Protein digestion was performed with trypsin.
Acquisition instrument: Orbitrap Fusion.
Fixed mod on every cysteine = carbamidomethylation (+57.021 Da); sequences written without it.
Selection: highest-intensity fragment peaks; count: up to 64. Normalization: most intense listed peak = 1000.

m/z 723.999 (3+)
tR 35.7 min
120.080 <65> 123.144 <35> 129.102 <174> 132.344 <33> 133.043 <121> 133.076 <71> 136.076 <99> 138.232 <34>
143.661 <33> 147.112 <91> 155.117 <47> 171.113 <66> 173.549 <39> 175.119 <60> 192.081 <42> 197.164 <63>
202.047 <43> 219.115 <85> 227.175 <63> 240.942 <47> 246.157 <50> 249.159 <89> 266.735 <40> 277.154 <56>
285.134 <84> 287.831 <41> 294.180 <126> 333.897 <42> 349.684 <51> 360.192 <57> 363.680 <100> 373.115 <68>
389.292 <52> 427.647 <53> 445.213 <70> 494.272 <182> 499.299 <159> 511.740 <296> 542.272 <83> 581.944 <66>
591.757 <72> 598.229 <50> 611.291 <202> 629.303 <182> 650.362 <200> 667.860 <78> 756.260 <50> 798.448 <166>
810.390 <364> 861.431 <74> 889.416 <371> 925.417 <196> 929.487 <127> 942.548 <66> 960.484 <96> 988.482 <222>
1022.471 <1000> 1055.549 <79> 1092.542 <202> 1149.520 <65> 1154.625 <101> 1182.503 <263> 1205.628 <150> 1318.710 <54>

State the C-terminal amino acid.
It is arginine (R).

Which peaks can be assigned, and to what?
  1022.471 y9
  889.416 b8
  810.390 y7
  511.740 y9++
  1182.503 y10
  988.482 b9
  611.291 b6-H2O
  650.362 y6
  925.417 y8
  494.272 y4
  629.303 b6
  133.043 imm. C(cam)
  363.680 b7++
  136.076 imm. Y
  285.134 b2
  542.272 b5
  591.757 y10++
  445.213 b8++
  373.115 internal CPD
  120.080 imm. F
  175.119 y1
  360.192 internal PYV
  246.157 y2

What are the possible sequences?
- FHGSLSPYVCPDCGVTFAR, 99%

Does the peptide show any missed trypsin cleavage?
Count: 0.

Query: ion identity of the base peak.
Ion: y9. m/z: 1022.471. Corresponds to the last 9 residues (PDCGVTFAR), charge 1+.